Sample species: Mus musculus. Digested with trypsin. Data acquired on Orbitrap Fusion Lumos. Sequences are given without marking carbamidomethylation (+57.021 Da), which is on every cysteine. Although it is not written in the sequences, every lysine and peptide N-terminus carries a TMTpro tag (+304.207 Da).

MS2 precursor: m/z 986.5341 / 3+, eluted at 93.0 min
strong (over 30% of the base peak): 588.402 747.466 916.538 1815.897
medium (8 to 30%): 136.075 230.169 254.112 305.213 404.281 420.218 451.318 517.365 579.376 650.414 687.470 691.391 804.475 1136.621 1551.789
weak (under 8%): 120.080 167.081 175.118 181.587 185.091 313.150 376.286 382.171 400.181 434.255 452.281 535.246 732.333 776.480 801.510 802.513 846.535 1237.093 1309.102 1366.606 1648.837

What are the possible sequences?
1. VIAVNDYGFGTPSSPSQSVPAQK (confident, 99%)

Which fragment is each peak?
y1 (451.318), y2 (579.376), y3 (650.414), y4 (747.466), y5 (846.535), b1 (404.281), b2 (517.365), b3 (588.402), b4 (687.470), b5 (801.510), b6 (916.538), b8 (1136.621), a1 (376.286), int. PS-H2O (167.081), int. PS (185.091), int. PSQ (313.150), int. AVND (400.181), immonium F (120.080), immonium Y (136.075), cleaved tag (305.213)

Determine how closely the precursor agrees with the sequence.
+0.5 ppm, based on a calculated m/z of 986.5337.

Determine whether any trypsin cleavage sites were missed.
Count: 0.

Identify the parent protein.
Protein sidekick-2 (Sdk2, Q6V4S5), residues 1904 to 1926.